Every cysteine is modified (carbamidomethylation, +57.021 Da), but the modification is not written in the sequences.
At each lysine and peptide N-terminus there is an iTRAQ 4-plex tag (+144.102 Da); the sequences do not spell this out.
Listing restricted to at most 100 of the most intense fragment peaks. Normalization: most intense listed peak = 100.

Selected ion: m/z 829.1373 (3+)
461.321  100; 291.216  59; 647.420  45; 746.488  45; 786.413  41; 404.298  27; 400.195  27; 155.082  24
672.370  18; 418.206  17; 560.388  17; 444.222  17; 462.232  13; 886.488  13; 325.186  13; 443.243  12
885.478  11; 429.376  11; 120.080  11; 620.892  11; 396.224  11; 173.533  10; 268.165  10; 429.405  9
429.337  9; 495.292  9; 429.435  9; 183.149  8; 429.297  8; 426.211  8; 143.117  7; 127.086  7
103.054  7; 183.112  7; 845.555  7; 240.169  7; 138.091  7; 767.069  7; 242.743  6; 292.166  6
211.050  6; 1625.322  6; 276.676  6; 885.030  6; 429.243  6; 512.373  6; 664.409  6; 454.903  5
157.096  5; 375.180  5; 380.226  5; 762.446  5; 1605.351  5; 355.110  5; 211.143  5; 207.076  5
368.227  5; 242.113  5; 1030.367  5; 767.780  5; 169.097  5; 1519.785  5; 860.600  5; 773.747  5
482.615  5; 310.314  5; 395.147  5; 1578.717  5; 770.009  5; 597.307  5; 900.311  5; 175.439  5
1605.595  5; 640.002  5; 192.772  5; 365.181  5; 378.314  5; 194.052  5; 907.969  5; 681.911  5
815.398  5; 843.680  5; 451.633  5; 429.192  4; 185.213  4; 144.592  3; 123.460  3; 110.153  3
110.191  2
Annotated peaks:
int(PG-CO) 127.086
int(PG) 155.082
int(VG) 157.096
int(PL-CO) 183.149
int(PL) 211.143
int(SPG) 242.113
int(PGI) 268.165
y1 291.216
int(PLN) 325.186
int(PGIQ) 396.224
y2 404.298
b3-H2O 444.222
y3 461.321
b3 462.232
int(PGIQV) 495.292
y4 560.388
y11^2 620.892
y5 647.420
y12^2 664.409
b5 672.370
y6 746.488
b6 786.413
y7 845.555
b7 885.478
Putative peptide: DTTPLNVLCSPGIQVVSVGIK [very high, 99%]
Modified residues: only the fixed ones; Monoisotopic mass: 2484.3865 Da; Share of listed intensity explained: 55%; Backbone bonds with an ion: 13 of 20; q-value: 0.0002; Protein: Collagen alpha-1(VI) chain (COL6A1, P12109); Location: 737-757; Neutral mass: 2484.390 Da

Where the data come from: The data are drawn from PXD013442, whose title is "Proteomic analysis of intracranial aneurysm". Sample origin: Homo sapiens. Pooled tissue disrupted in liquid nitrogen, lysed in 0.5% SDS/100 mM TEAB, BCA assay; serum pooled and depleted with MARS-14 column; iTRAQ labelling; LC-MS/MS on LTQ Orbitrap. Experimental condition: material: brain vessel tissue; groups in itraq mix: control and three intracranial aneurysm subgroups (pooled). The digesting enzyme was trypsin. Setup: LTQ Orbitrap, HCD.